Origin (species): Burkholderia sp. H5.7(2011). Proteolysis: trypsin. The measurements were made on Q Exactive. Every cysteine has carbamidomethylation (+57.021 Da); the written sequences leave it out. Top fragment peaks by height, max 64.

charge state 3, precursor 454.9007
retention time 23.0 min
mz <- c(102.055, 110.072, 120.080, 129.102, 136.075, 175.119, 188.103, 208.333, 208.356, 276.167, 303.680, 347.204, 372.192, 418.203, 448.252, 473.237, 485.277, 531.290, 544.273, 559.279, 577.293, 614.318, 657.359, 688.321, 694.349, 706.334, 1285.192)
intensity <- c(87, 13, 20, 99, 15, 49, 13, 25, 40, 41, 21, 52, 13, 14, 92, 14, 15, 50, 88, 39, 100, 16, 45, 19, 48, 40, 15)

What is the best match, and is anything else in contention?
ATKGADIEETATR [0.99]

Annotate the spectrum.
imm(E) (102.055), y1 (175.119), y2 (276.167), y3 (347.204), y4 (448.252), b6 (544.273), y5-H2O (559.279), y5 (577.293), b7 (657.359), y6-H2O (688.321), y6 (706.334)